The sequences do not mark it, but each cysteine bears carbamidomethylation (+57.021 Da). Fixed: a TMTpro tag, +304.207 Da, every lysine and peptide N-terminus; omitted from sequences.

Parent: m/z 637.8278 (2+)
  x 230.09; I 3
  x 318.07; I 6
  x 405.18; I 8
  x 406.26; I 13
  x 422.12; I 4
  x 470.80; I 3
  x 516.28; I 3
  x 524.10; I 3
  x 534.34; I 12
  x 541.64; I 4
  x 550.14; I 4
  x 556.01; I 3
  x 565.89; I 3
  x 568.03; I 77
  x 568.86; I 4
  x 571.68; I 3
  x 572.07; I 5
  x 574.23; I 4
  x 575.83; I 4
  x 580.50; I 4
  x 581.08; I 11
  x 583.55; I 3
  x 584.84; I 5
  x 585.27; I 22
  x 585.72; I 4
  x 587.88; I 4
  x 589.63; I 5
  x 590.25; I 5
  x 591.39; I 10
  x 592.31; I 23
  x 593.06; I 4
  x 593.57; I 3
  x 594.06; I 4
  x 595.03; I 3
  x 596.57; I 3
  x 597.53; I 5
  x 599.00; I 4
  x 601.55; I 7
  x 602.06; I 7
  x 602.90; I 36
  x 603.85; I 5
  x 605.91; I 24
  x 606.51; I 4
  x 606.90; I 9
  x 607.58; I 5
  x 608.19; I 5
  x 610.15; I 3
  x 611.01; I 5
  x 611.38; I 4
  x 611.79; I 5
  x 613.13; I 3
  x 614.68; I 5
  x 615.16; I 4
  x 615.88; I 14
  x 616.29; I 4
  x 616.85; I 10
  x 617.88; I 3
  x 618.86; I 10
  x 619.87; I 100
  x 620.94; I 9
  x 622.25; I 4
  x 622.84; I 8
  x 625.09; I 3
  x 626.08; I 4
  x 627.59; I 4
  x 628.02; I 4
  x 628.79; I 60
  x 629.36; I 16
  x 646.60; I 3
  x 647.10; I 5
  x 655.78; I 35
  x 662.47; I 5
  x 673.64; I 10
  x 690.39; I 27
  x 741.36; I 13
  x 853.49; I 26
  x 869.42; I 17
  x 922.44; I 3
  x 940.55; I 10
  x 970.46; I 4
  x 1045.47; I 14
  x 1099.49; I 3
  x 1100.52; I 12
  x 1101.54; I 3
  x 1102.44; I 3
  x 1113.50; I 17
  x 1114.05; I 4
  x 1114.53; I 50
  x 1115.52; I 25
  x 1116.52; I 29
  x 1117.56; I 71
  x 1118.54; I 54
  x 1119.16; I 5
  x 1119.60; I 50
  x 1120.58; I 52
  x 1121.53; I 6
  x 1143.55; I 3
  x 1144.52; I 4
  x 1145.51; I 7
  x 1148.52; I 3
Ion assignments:
  422.12 y3
  585.27 y4
  741.36 y6
  869.42 y7
  406.26 b1
  534.34 b2
  591.39 b3
  690.39 b4
  853.49 b5
  940.55 b6
  1100.52 b7
  405.18 y3-NH3
  516.28 b2-H2O
  922.44 b6-H2O
  662.47 a4
  628.79 prec-H2O++
  1101.54 b7 isotope
Best candidate: TQGVYSCR
Confidence in the match: confident, 99%
Calculated mass: 1273.6410 Da; Error: +0.1 ppm; Matched intensity: 20%; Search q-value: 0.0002; Precursor neutral mass: 1273.641 Da; Order taken from the database: none

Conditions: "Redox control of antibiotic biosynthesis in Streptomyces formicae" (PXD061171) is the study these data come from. Organism(s): Streptomyces formicae. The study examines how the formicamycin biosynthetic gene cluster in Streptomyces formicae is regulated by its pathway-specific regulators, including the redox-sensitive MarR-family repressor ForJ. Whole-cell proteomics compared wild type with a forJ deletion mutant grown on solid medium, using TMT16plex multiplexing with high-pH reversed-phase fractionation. Sample conditions: material: whole-cell biomass; medium: SFM agar; time: 5 days growth. The digest was prepared with trypsin. Instrument = Orbitrap Eclipse; fragmentation = CID. Low-resolution MS/MS; allow 0.5 m/z on fragment masses.